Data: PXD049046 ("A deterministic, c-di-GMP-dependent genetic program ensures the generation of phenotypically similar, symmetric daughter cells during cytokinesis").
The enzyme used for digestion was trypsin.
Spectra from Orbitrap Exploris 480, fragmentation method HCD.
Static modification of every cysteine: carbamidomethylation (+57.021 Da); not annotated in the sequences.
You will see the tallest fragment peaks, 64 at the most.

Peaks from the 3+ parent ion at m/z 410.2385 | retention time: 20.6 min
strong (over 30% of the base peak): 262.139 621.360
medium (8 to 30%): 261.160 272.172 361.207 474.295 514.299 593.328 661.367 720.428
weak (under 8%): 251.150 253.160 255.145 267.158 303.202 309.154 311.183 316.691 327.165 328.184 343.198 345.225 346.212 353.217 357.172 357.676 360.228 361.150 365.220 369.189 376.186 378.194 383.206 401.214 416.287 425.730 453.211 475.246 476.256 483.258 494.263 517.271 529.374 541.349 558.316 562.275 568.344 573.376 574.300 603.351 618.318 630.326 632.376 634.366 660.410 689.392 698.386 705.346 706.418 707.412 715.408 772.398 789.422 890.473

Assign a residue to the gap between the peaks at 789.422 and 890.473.
Measured gap 101.051 versus residue mass 101.048: a match to threonine (T).

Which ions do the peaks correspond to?
| m/z | ion |
|---|---|
| 272.172 | y(2) +PR |
| 401.214 | y(3) +E |
| 514.299 | y(4) +L |
| 661.367 | y(5) +F |
| 789.422 | y(6) +Q |
| 890.473 | y(7) +T |
| 494.263 | y(8)++ +P |
| 558.316 | y(9)++ +K |
| 568.344 | b(5) |
| 715.408 | b(6) +F |
| 255.145 | y(2)-NH3 |
| 383.206 | y(3)-H2O |
| 772.398 | y(6)-NH3 |
| 698.386 | b(6)-NH3 |

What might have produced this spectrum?
LKPTQFLEPR (0.99)
Another precursor seems to contribute: VVFLVDK (2+), giving y(2) 262.139, b(3) 346.212, y(3) 361.207, y(4) 474.295, y(5) 621.360, y(6) 720.428